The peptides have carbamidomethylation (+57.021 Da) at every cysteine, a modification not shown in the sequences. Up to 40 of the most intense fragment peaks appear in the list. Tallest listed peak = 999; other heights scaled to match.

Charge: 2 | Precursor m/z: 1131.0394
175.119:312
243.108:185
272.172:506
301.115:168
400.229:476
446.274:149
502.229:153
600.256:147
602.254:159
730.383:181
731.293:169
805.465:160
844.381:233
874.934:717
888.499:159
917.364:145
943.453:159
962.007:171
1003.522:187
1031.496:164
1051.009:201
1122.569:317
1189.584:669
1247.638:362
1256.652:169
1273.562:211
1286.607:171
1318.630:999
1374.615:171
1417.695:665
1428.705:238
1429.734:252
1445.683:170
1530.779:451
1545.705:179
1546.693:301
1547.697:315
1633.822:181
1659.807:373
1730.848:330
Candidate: MVDGQAELVEGEDFDLIQPR
Assignment confidence: 0.99
Mods: none; Intensity explained: 53%; Cleavages seen: 11 of 19; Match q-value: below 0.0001; Observed mass: 2260.064 Da; Residues whose order the peaks leave open: M1-Q5, G11-E12, F14-I17
Annotated peaks: y1 175.119 | y2 272.172 | internal DGQ 301.115 | y3 400.229 | b6 602.254 | b7 731.293 | b8 844.381 | y7 888.499 | b9 943.453 | y8 1003.522 | y10 1189.584 | y11 1318.630 | y12 1417.695 | y13 1530.779 | y14 1659.807 | y15 1730.848

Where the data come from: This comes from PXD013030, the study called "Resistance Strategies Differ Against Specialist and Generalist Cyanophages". Sample details: organism: Synechococcus; treatment: cyanophage infection. Digestion: trypsin. Acquisition details: instrument Q Exactive, fragmentation HCD.